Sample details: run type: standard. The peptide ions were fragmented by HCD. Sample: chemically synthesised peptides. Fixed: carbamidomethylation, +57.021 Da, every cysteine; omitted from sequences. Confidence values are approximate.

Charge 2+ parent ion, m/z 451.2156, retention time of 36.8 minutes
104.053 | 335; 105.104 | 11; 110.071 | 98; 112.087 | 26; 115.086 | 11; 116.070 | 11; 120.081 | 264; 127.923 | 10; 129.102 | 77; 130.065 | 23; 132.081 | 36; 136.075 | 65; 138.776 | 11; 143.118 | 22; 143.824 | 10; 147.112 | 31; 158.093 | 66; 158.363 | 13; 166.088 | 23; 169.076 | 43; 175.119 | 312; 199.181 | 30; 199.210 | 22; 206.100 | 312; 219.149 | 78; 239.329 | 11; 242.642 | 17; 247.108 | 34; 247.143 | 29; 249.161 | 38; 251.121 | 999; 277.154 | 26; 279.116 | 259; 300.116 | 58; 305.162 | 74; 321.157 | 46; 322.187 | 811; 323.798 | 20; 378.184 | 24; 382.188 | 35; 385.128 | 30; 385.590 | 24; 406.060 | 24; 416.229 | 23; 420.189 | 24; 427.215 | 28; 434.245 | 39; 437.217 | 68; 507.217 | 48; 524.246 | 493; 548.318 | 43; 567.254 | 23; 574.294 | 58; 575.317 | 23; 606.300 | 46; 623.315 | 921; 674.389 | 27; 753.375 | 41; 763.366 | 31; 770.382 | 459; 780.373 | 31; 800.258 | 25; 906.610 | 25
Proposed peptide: MFVSDFR
Probability correct: 0.99
Chemical formula: C41H60N10O11S
Monoisotopic mass: 900.4164 Da
Share of listed intensity explained: 76%
Bonds covered: 6 of 6
Precursor neutral mass: 900.417 Da
Order taken from the database: none
Fragment matches: {"175.119": "y1 +R", "322.187": "y2 +F", "437.217": "y3 +D", "524.246": "y4 +S", "623.315": "y5 +V", "770.382": "y6 +F", "279.116": "b2 +MF", "378.184": "b3 +V", "158.093": "y1-NH3", "305.162": "y2-NH3", "420.189": "y3-NH3", "507.217": "y4-NH3", "251.121": "a2", "219.149": "internal FV-CO", "247.143": "internal FV", "104.053": "immonium M", "112.087": "immonium R-NH3", "120.081": "immonium F"}